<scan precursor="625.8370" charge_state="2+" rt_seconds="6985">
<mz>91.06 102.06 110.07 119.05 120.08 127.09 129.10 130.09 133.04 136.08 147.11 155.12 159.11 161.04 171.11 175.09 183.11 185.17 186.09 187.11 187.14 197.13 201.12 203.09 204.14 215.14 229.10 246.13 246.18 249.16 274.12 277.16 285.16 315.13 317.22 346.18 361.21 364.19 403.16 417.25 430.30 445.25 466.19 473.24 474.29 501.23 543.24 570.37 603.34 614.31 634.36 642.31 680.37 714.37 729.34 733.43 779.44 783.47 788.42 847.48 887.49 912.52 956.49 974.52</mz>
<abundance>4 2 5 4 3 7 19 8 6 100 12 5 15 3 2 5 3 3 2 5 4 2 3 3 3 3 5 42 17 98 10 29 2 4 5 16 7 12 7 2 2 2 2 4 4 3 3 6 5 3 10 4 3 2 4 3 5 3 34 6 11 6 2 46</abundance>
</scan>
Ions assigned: y1 +K (147.11), y2 +V (246.18), y3 +D (361.21), y4 +I (474.29), y5 +E (603.34), y7 +GQ (788.42), y8 +V (887.49), y9 +S (974.52), b2 +YL (277.16), b3 +S (364.19), y1-H2O (129.10), y1-NH3 (130.09), y6-NH3 (714.37), b3-H2O (346.18), b4-H2O (445.25), a2 (249.16), internal SV-CO (159.11), internal LS-H2O (183.11), internal GQ (186.09), internal SV (187.11), internal LS (201.12), internal VGQ (285.16), internal GQE (315.13), imm(E) (102.06), imm(Y) (136.08)
Proposed sequence: YLSVGQEIDVK
Confidence: 99%
Calculated monoisotopic mass: 1249.6554 Da; Precursor mass error: +3.2 ppm; Explained intensity: 70%; Cleavages seen: 8 of 10; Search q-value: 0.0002; Source protein: Small ribosomal subunit protein bS1 (rpsA, P56008); Protein positions: 333-343; Protein's organism: Helicobacter pylori; Order not fixed by the main ion series: Y1-L2, G5-Q6
Probable second peptide in the scan: C(cam)LENVGM(ox)LGIK, 2+, precursor 625.32. Ions: b2 (274.12), y3 (317.22), b3 (403.16), y4 (430.30), y6 (634.36), y7 (733.43), y8 (847.48)

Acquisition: Sample conditions: organism: Helicobacter pylori. The proteins underwent trypsin digestion.